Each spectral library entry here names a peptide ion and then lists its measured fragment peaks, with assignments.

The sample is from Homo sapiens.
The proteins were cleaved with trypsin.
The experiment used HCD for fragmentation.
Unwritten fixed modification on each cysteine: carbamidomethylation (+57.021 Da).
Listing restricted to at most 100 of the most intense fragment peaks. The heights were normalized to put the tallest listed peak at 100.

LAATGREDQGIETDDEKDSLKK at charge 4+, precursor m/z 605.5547
101.071 3 immonium Q
102.056 12 immonium E
106.050 7
110.072 12
115.087 5
129.103 100 y1-H2O
130.087 17 y1-NH3
133.061 3
136.076 10
143.118 5
147.113 32 y1
157.134 56 a2
169.134 4
171.113 3
173.093 5
175.119 12
179.049 3
185.129 40 b2
199.108 5
201.124 6
213.087 6
217.082 6
226.119 13 internal-AAT-H2O
227.103 11
230.114 9 internal-ATG
231.098 3
235.119 7
240.134 6
242.186 5
244.129 6 internal-AAT
245.077 3
256.166 5 b3
269.096 3
272.124 5
275.208 7 y2
284.124 3
304.162 19
328.115 3
357.213 7 b4
407.697 3
415.243 5 y7-H2O++
424.249 6 y7++
428.712 13
440.262 5
450.731 9
475.325 9 y4
477.094 31
481.761 3 y8++
486.251 5
531.104 6
531.297 3
589.801 11 y10++
590.352 6 y5
591.249 7
591.747 24
600.257 5
630.284 7
631.305 23
645.318 6 y11-H2O++
654.322 7 y11++
654.822 7 y11++ isotope
665.277 3
688.331 5 y18+++
693.854 7
716.349 3
718.445 4 y6
722.019 7 y19+++
722.353 14 y19+++ isotope
730.818 20
739.375 5 y13++
739.691 10
740.028 16
742.822 10
744.324 3
745.696 52 y20+++
758.344 6
763.368 5
763.707 10
769.376 34 y21+++
788.334 7
794.892 3 y14-NH3++
815.366 16
852.380 5
856.417 10
880.401 3
881.390 5
886.405 12
887.951 5
928.449 8
962.386 15
962.507 3
999.485 5 b10
1009.467 6
1044.988 6
1057.490 5
1077.542 8 y9
1171.592 16
1178.593 11 y10
1289.634 3 y11-H2O
1307.645 9 y11
Probability correct: 99%

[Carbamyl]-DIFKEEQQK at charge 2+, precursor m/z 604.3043
120.081 37 immonium F
129.102 100 y1-H2O
130.086 24 y1-NH3
131.045 7 a1
136.076 14
147.113 36 y1
159.040 14 b1
159.092 13
173.092 7
173.129 11
175.119 9
184.072 28
185.165 7
190.119 18
195.113 8
201.124 59
202.083 17
213.124 6
213.160 15
218.150 10
226.119 7
227.103 11
229.118 18
233.165 12
234.145 6
240.098 7
240.135 18
241.082 6
241.093 8
244.129 12 a2
244.166 7
246.182 10
257.125 7 internal-QQ
257.161 15 y2-H2O
258.145 24 y2-NH3
260.124 10
262.140 9
272.125 56 b2
272.161 27
275.172 14 y2
276.171 27 internal-FK
277.151 15
279.083 6
287.172 23
289.187 24
315.167 74
324.155 5
330.141 7
333.193 8
347.230 7
348.232 7
351.166 5
358.136 9
368.193 7
369.141 8 internal-EEQ-H2O
369.177 10
385.220 14 y3-H2O
386.168 11 internal-EQQ
386.203 18 y3-NH3
386.696 7 y6-NH3++
387.152 9 internal-EEQ
389.215 23
391.238 6
395.209 19 y6++
403.230 10 y3
405.213 7 internal-FKE
414.235 8
419.193 8 b3
457.205 8
460.230 6 y7-NH3++
468.743 33 y7++
480.208 6
497.236 9
498.218 5
504.242 10
514.261 7 y4-H2O
515.243 14 y4-NH3
525.284 11 y8++
532.273 28 y4
560.343 6
560.386 9
582.799 18
585.300 9
595.788 8 p-NH3++
617.291 6
626.280 8
633.326 6
643.306 18 y5-H2O
644.292 11 y5-NH3
658.320 6 b5-H2O
661.316 64 y5
676.332 10 b5
711.390 7
730.370 6
772.386 14 y6-NH3
789.411 80 y6
804.414 6
805.374 10 b6
919.455 14 y7-NH3
936.480 61 y7
Probability correct: 99%